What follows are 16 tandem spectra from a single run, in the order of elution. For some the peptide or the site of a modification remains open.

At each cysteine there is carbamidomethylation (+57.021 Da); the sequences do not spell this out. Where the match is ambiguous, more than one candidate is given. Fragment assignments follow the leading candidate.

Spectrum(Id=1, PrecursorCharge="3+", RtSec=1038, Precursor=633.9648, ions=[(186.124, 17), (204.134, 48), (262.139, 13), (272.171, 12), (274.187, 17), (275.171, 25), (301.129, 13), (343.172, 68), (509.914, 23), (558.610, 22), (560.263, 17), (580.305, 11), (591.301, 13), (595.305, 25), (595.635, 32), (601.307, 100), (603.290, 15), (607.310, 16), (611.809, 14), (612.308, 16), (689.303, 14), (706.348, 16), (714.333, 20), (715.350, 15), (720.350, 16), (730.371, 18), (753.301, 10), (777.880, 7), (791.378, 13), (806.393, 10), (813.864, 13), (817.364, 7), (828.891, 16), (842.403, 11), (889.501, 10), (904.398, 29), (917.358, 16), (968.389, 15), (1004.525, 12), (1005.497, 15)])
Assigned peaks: 601.307 = p-H3PO4^3+; 343.172 = b3; 204.134 = y2; 275.171 = y3; 730.371 = y15-H3PO4^2+; 186.124 = y2-H2O; 612.308 = b12-H3PO4^2+ isotope; 611.809 = b12-H3PO4^2+; 580.305 = y6
Leading candidate: RADARPSS(ph)GRADSFAAGK (40%) or RADARPS(ph)SGRADSFAAGK (30%) or something unlisted (30%)
Localization is not certain.
Observed mass: 1898.873 Da

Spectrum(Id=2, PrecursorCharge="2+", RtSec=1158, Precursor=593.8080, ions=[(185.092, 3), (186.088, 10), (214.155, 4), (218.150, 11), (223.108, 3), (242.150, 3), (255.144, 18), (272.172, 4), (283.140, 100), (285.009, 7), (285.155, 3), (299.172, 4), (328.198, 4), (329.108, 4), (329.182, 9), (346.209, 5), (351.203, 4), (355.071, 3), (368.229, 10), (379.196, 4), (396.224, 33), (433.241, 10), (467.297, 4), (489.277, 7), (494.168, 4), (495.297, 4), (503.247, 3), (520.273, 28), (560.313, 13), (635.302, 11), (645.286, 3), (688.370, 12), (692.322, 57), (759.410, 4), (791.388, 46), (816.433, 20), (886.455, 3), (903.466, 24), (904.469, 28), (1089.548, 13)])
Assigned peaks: 283.140 = b3; 692.322 = y7; 791.388 = y8; 396.224 = b4; 520.273 = y5; 904.469 = y9; 255.144 = a3; 1089.548 = y11; 635.302 = y6; 218.150 = y2; 186.088 = internal GQ; 368.229 = a4; 433.241 = y4; 329.182 = y3-NH3; 346.209 = y3; 214.155 = internal QL-CO; 299.172 = internal GQL; 495.297 = b5; 379.196 = b4-NH3; 328.198 = y3-H2O; 467.297 = a5; 242.150 = internal QL; 503.247 = y5-NH3; 886.455 = y9-H2O
Leading candidate: PGQLVGDSSQAK (99%)
Chemical formula: C49H83N15O19; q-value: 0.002; Protein match: ATP synthase F1 subunit gamma protein (LMXM_21_1770, E9AVH3); Residues: 57-68; Observed mass: 1185.601 Da

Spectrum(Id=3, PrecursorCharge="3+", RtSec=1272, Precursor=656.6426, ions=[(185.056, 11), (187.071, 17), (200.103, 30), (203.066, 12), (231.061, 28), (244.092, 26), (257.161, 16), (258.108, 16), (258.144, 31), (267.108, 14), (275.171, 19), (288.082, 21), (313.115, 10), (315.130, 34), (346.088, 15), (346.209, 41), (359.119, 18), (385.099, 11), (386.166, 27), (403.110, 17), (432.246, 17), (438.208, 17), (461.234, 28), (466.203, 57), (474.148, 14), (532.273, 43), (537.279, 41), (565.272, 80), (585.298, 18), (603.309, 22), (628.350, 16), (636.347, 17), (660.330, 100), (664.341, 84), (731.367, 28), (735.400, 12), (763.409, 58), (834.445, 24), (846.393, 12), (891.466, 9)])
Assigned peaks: 660.330 = y7; 664.341 = b6; 565.272 = b5; 763.409 = b7; 466.203 = b4; 532.273 = y5; 346.209 = y3; 537.279 = a5; 315.130 = internal DAQ; 258.144 = y2-NH3; 200.103 = b2; 461.234 = y4; 231.061 = internal DD; 731.367 = y8; 386.166 = internal ADAQ; 244.092 = internal AGD; 834.445 = b8; 603.309 = y6; 288.082 = internal GDD; 275.171 = y2; 359.119 = internal AGDD; 585.298 = y6-H2O; 403.110 = internal GDDD; 636.347 = a6; 187.071 = internal DA; 438.208 = a4; 258.108 = internal QE; 257.161 = y2-H2O; 346.088 = internal DDD; 267.108 = internal EH; 846.393 = y9; 203.066 = internal DD-CO; 891.466 = b9
Leading candidate: AQEHVVVAGDDDAGAADAQK at M+1 (99%)
Chemical formula: C80H127N25O33; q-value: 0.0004; Protein match: Mpv17 / PMP22 family protein (LMXM_32_0270, E9B3K6); Residues: 210-229; Observed mass: 1966.906 Da (M+1 peak)

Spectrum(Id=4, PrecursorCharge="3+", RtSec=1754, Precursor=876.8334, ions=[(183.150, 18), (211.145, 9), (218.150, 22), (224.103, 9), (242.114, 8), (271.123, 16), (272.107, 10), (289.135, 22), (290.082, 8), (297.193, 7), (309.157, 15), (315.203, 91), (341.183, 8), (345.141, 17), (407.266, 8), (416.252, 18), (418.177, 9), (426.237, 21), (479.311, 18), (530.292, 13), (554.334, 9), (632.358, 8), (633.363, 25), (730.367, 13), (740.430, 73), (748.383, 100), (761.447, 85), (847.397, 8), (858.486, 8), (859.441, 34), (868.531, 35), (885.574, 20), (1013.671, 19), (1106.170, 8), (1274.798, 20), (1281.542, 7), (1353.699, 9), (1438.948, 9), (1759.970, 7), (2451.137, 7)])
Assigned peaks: 315.203 = y3; 740.430 = y7; 868.531 = y8; 289.135 = b2; 218.150 = y2; 426.237 = internal PINT; 1274.798 = y12; 416.252 = y4; 183.150 = internal LP-CO; 479.311 = internal PPRK; 345.141 = internal ESQ; 271.123 = b2-H2O; 530.292 = y5; 272.107 = b2-NH3; 418.177 = b3; 1353.699 = b11; 211.145 = internal LP; 290.082 = internal CE; 407.266 = internal PPVI; 1759.970 = b15; 297.193 = y3-H2O
Leading candidate: KCESQELPPRKPPVIKPINTPAK at M+1 (90%)
Chemical formula: C117H199N33O33S; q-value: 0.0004; Protein match: Flagellum targeting protein kharon1 (LMXM_36_5850, E9AU20); Residues: 291-313; Observed mass: 2627.478 Da (M+1 peak)

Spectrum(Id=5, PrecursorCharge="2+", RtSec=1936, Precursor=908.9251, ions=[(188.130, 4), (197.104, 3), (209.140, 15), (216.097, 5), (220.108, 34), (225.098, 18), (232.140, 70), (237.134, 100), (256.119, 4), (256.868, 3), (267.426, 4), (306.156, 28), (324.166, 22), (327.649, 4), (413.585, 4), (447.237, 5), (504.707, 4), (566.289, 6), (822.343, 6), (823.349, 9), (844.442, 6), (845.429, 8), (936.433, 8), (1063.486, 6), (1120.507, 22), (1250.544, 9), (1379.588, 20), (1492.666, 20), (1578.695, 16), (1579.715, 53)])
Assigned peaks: 237.134 = b2; 232.140 = y2; 306.156 = b3-H2O; 1120.507 = y10; 324.166 = b3; 225.098 = internal HS; 1578.695 = y14; 209.140 = a2; 823.349 = y7 isotope; 822.343 = y7; 566.289 = b5; 1063.486 = y9; 197.104 = internal HS-CO
Leading candidate: VHSLEEGQLSCEVDGR at M+2 (90%)
Chemical formula: C73H119N23O29S; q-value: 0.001; Protein match: Uncharacterized protein (LMXM_09_1510, E9AN04); Residues: 328-343; Observed mass: 1815.836 Da (M+2 peak)

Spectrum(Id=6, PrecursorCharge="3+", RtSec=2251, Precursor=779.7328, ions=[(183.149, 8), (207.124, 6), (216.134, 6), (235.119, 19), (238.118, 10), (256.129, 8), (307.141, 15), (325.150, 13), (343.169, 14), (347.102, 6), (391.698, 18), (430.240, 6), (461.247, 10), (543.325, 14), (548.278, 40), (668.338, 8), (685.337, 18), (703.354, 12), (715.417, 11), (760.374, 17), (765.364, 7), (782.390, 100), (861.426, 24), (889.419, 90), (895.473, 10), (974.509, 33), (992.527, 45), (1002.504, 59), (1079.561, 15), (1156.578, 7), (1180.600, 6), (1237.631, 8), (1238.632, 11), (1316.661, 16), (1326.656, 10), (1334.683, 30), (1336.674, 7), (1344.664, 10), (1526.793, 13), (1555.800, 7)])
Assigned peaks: 782.390 = y8; 889.419 = b8; 1002.504 = b9; 992.527 = y10; 548.278 = y6; 974.509 = y10-H2O; 1334.683 = y14; 861.426 = a8; 235.119 = internal PH; 391.698 = y8^2+; 685.337 = y7; 760.374 = b7; 1316.661 = y14-H2O; 1079.561 = y11; 543.325 = b5; 343.169 = y7^2+; 703.354 = b6; 1238.632 = y13 isotope; 895.473 = y9; 1344.664 = b13; 461.247 = y5; 1326.656 = b13-H2O; 238.118 = internal PGT-H2O; 256.129 = internal PGT; 1237.631 = y13; 1156.578 = b11; 765.364 = y8-NH3; 207.124 = internal PH-CO; 430.240 = b4; 347.102 = internal CGE; 1180.600 = y12
Leading candidate: RTATICGELPGTSPLPHSAGASR at M+1 (99%)
Chemical formula: C97H162N32O33S; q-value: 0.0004; Protein match: Soluble NSF attachment protein, SNAP family protein (LMXM_02_0310, E9AJJ4); Residues: 427-449; Observed mass: 2336.177 Da (M+1 peak)

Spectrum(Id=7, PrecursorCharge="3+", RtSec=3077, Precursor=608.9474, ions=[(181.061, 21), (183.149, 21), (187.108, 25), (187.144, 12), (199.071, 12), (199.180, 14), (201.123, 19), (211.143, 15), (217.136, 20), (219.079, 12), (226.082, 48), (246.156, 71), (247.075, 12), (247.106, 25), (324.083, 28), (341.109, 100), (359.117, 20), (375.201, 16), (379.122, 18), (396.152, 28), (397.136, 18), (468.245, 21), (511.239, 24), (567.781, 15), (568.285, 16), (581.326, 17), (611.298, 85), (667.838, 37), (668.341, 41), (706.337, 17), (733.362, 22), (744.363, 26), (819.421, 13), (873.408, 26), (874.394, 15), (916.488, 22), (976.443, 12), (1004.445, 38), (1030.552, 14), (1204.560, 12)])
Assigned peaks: 341.109 = b3-H2O; 611.298 = y10^2+; 246.156 = y2; 226.082 = b2-H2O; 668.341 = y11^2+ isotope; 1004.445 = y8-NH3; 667.838 = y11^2+; 873.408 = y7-NH3; 744.363 = y6-NH3; 511.239 = y8^2+; 733.362 = y12^2+; 359.117 = b3; 201.123 = internal LS; 568.285 = y9^2+ isotope; 375.201 = y3; 567.781 = y9^2+; 247.075 = internal DM; 1204.560 = y10-NH3; 219.079 = internal DM-CO
Leading candidate: ENDMLSLMETEREAR at M+1 (99%)
Chemical formula: C72H122N22O29S2; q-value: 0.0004; Protein match: Putative 40S ribosomal protein S33 (LMXM_26_1630, E9AYE2); Residues: 70-84; Observed mass: 1823.820 Da (M+1 peak)

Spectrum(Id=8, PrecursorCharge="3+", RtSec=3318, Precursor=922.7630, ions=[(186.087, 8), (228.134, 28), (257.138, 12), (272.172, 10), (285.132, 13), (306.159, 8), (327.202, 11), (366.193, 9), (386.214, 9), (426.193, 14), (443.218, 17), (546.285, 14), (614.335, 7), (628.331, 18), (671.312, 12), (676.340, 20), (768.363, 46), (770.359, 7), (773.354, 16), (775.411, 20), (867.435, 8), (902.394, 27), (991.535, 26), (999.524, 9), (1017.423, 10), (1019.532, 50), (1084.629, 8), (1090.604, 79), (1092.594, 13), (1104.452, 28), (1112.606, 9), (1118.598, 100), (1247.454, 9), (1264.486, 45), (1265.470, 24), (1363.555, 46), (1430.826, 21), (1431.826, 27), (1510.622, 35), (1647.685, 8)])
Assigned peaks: 1118.598 = b10; 1090.604 = a10; 1019.532 = b9; 1363.555 = y11; 1264.486 = y10; 1510.622 = y12; 1104.452 = y9; 902.394 = y7; 991.535 = a9; 676.340 = b6; 775.411 = b7; 628.331 = b11^2+; 443.218 = y3; 773.354 = y6; 426.193 = y3-NH3; 285.132 = internal HF; 257.138 = internal HF-CO; 1017.423 = y8; 1247.454 = y10-NH3; 306.159 = y2; 1647.685 = y13
Leading candidate: IAGYRDVPFVHFVCSDECAVHMR at M+1 (99%)
Chemical formula: C121H181N35O34S3; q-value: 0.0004; Protein match: Leucine-rich repeat protein (LMXM_10_0180, E9AN24); Residues: 202-224; Observed mass: 2765.267 Da (M+1 peak)

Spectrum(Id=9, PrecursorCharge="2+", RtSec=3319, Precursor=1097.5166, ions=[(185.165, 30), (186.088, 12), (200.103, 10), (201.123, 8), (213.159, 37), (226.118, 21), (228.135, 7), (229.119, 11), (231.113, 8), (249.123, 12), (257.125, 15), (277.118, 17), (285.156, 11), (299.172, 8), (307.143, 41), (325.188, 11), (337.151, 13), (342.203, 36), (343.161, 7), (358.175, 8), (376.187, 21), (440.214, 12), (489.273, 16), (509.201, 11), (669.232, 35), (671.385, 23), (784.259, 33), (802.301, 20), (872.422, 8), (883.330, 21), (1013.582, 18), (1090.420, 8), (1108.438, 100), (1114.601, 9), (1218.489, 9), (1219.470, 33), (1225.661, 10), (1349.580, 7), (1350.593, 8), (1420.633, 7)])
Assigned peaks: 1108.438 = y9; 307.143 = y2; 213.159 = b2; 342.203 = b3; 669.232 = y5; 784.259 = y6; 1219.470 = y10-NH3; 185.165 = a2; 376.187 = internal VEF; 226.118 = internal QP; 883.330 = y7; 277.118 = internal EF; 489.273 = b4; 257.125 = internal NAA; 249.123 = internal EF-CO; 440.214 = internal PQVD; 186.088 = internal NA; 509.201 = y4; 285.156 = internal VNA; 229.119 = internal VE; 325.188 = internal PQV; 1218.489 = y10-H2O; 1090.420 = y9-H2O; 1350.593 = y11 isotope; 201.123 = internal VE-CO; 358.175 = internal VEF-H2O; 1349.580 = y11; 343.161 = internal QVD; 228.135 = internal QV
Leading candidate: LVEFVNAAIQPQVDCSDCK at M+1 (55%) or LVEFVN(deam)AAIQPQVDCSDCK (40%)
A deamidated peptide is hard to tell from a heavier isotope of the unmodified one.
Protein match: Myosin heavy chain (LMXM_31_3870, E9B3G5); Residues: 420-438; Observed mass: 2193.019 Da (M+1 peak)

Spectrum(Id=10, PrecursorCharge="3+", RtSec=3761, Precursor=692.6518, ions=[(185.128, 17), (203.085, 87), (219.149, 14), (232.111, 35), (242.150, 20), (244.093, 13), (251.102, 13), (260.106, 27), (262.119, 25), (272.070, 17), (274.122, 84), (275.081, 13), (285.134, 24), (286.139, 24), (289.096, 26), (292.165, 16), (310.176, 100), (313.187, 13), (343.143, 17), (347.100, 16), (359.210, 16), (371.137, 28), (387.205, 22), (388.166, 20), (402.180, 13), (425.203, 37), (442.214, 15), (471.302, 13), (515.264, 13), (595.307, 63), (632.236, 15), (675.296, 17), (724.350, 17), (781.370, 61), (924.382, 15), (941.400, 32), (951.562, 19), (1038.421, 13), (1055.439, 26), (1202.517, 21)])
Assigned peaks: 310.176 = y2; 203.085 = b2; 274.122 = b3; 595.307 = y5; 781.370 = y7; 425.203 = y3; 232.111 = internal CV-CO; 941.400 = y8; 260.106 = internal CV; 289.096 = internal QC; 1055.439 = y9; 262.119 = internal FN; 286.139 = internal GLD; 387.205 = b4; 1202.517 = y10; 388.166 = internal QCV; 242.150 = internal IQ; 675.296 = b6; 724.350 = y6; 185.128 = internal AI; 359.210 = a4; 292.165 = y2-H2O; 347.100 = internal CGE; 924.382 = y8-NH3; 1038.421 = y9-NH3; 515.264 = b5; 275.081 = internal NC; 313.187 = internal AIQ; 244.093 = internal GEG; 402.180 = internal IQC
Leading candidate: AMAIQCVVFNCGEGLDYK at M+1 (99%)
Chemical formula: C89H139N23O28S3; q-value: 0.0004; Protein match: Dynein heavy chain (LMXM_33_3880, E9B5I1); Residues: 1958-1975; Observed mass: 2074.934 Da (M+1 peak)

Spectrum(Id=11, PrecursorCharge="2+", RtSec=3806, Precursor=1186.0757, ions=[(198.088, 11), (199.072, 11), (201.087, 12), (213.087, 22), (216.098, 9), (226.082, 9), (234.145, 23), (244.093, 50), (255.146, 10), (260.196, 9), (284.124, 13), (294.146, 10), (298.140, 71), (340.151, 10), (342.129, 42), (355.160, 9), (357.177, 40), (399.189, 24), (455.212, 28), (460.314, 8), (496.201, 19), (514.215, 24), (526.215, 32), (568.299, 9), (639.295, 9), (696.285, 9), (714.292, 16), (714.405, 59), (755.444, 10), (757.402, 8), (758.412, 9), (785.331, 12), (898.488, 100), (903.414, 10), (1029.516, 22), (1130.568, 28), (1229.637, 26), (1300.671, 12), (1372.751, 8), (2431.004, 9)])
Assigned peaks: 898.488 = y8; 298.140 = internal PAE; 714.405 = y6; 244.093 = b2; 342.129 = internal PDE; 357.177 = b3; 526.215 = internal PSPDE; 1130.568 = y10; 455.212 = internal PDEI; 1229.637 = y11; 514.215 = internal PAETD; 399.189 = internal PAET; 213.087 = internal PD; 1029.516 = y9; 1300.671 = y12; 201.087 = internal AE; 340.151 = b3-NH3; 260.196 = y2; 639.295 = internal PSPDEI; 568.299 = internal PDEIL; 226.082 = b2-H2O; 216.098 = a2
Leading candidate: QDLPAETDEAAVTMPSPDEILK at M+1 (90%)
Chemical formula: C101H164N24O39S; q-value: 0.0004; Protein match: Radial spokehead-like protein (LMXM_07_0930, E9ALB0); Residues: 112-133; Observed mass: 2370.137 Da (M+1 peak)

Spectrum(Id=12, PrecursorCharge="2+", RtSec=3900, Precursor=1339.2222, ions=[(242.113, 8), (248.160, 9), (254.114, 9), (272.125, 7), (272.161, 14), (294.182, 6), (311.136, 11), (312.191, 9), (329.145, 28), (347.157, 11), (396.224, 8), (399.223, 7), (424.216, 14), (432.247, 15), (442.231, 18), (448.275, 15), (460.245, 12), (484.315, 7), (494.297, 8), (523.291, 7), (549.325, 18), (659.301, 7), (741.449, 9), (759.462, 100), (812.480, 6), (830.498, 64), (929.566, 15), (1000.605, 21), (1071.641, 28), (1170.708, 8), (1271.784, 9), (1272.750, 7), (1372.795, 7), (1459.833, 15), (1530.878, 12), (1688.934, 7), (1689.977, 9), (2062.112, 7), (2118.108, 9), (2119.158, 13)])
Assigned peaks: 759.462 = y7; 830.498 = y8; 329.145 = b4-H2O; 1071.641 = y11; 1000.605 = y10; 442.231 = b5-H2O; 549.325 = y5; 432.247 = a5; 448.275 = y4; 929.566 = y9; 1459.833 = y15; 272.161 = internal TGL; 1530.878 = y16; 460.245 = b5; 347.157 = b4; 741.449 = y7-H2O; 2118.108 = y23; 248.160 = y2; 312.191 = internal PLT; 242.113 = internal GPS; 1170.708 = y12; 1372.795 = y14; 272.125 = b3-H2O; 1688.934 = y18; 399.223 = internal PLTS; 294.182 = internal PLT-H2O; 812.480 = y8-H2O
Leading candidate: STTGLVGPSSTSAASTTVAAVAPLTSLTK at M+1 (99%)
Chemical formula: C114H198N30O43; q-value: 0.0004; Protein match: EF-hand domain-containing protein (LMXM_11_0810, E9ANM5); Residues: 498-526; Observed mass: 2676.430 Da (M+1 peak)

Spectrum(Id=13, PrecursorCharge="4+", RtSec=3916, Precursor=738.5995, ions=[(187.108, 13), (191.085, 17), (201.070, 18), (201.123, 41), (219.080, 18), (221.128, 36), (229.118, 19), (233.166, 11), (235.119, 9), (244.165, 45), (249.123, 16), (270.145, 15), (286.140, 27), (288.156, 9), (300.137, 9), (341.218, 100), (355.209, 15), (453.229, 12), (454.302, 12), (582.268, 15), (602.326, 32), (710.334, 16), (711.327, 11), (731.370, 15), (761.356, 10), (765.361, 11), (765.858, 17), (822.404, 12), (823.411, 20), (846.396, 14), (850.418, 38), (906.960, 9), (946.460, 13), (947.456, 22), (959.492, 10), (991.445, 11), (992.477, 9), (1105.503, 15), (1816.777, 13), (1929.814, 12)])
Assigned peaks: 201.123 = b2; 355.209 = y3; 1105.503 = y10; 761.356 = y7; 288.156 = a3
Leading candidate: SLDDAERYIQQAVSMHGTWGDAYHAK at M+2 (60%) or something unlisted (40%)
Observed mass: 2950.369 Da (M+2 peak)

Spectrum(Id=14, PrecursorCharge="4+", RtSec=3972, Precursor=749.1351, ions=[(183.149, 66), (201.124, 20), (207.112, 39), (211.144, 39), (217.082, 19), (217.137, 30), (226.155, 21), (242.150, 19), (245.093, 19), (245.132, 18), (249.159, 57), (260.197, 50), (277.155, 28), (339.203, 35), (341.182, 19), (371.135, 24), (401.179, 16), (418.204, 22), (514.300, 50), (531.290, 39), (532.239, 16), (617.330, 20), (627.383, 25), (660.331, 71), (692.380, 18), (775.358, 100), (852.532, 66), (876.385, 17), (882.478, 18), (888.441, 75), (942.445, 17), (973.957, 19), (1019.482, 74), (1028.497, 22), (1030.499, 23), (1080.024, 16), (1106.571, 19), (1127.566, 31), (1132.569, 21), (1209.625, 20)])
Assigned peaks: 775.358 = y6; 888.441 = y7; 1019.482 = y8; 660.331 = y5; 183.149 = internal PL-CO; 249.159 = a2; 531.290 = y4; 211.144 = internal PL; 217.137 = internal IM-CO; 277.155 = b2; 418.204 = y3; 1132.569 = y9; 617.330 = b6-H2O; 201.124 = internal SI; 217.082 = internal ES; 245.132 = internal IM; 401.179 = y3-NH3
Leading candidate: IYSASIVESRPLTQSEVIMIDEINER at M+1 (50%) or IYSASIVESRPLTQ(deam)SEVIMIDEINER (40%)
A deamidated peptide is hard to tell from a heavier isotope of the unmodified one.
Protein match: Uncharacterized protein (LMXM_04_0050, E9AJY9); Residues: 367-392; Observed mass: 2992.511 Da (M+1 peak)

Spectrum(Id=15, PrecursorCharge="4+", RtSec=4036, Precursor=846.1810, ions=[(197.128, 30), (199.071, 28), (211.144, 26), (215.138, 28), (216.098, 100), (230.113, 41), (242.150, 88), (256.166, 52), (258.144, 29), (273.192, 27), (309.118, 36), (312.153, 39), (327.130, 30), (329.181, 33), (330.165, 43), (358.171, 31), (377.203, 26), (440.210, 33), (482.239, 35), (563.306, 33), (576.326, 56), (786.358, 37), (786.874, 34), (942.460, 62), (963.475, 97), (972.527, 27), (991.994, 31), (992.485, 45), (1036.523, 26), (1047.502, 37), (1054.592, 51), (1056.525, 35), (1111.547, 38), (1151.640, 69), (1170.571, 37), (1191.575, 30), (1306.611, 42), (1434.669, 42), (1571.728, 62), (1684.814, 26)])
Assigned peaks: 216.098 = internal QS; 963.475 = y8; 242.150 = internal LQ; 1571.728 = y13; 942.460 = y16^2+; 256.166 = b3; 330.165 = internal LTD; 1434.669 = y12; 1306.611 = y11; 230.113 = internal TQ; 312.153 = internal LTD-H2O; 1111.547 = y19-NH3^2+; 1047.502 = y18-NH3^2+; 1170.571 = y20^2+; 786.358 = y13^2+; 482.239 = y8^2+; 329.181 = internal LQS; 563.306 = y5; 991.994 = y17^2+; 358.171 = internal TQQ; 197.128 = internal LT-H2O; 1191.575 = y10; 258.144 = y2-H2O; 215.138 = internal LT; 1684.814 = y14; 377.203 = y3
Leading candidate: AALQSQLTDLTQQVAQLHQDIDERDSVTEK at M+1 (85%) or something unlisted (15%)
Chemical formula: C141H234N42O54; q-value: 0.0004; Protein match: Uncharacterized protein (LMXM_27_2170, E9AZC3); Residues: 1209-1238; Observed mass: 3380.695 Da (M+1 peak)

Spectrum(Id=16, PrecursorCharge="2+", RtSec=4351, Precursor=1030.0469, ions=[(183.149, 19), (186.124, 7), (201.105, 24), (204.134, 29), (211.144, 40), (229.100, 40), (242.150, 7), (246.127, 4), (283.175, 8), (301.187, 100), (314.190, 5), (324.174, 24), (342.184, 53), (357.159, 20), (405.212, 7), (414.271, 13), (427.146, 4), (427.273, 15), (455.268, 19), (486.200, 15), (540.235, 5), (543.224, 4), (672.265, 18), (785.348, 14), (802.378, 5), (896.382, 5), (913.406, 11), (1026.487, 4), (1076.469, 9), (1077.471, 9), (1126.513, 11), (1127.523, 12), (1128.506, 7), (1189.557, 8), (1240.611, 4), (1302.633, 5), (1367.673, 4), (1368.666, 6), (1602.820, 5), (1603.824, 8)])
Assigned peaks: 301.187 = y3; 342.184 = b3; 229.100 = internal PM; 211.144 = b2; 204.134 = y2; 324.174 = b3-H2O; 201.105 = internal PM-CO; 357.159 = internal PMQ; 183.149 = a2; 455.268 = b4; 672.265 = internal PMQEGE; 486.200 = internal PMQE; 427.273 = a4; 414.271 = y4; 1603.824 = y14 isotope; 283.175 = y3-H2O; 242.150 = internal LQ; 405.212 = internal LQY; 186.124 = y2-H2O; 1368.666 = b12 isotope; 314.190 = a3; 1602.820 = y14; 543.224 = internal PMQEG; 1367.673 = b12
Leading candidate: LPMLPMQEGELQYLLPGK at M+2 (90%)
Chemical formula: C94H153N21O26S2; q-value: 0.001; Protein match: CCR4-NOT transcription complex subunit 11 (LMXM_23_0020, E9AW01); Residues: 177-194; Observed mass: 2058.079 Da (M+2 peak)

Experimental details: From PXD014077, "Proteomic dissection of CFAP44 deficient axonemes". Source species: Leishmania mexicana MHOM/GT/2001/U1103. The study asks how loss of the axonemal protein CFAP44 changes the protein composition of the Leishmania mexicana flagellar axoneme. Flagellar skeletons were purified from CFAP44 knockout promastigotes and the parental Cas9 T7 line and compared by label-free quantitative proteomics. Proteolysis: trypsin. Recorded with HCD fragmentation (instrument: Q Exactive).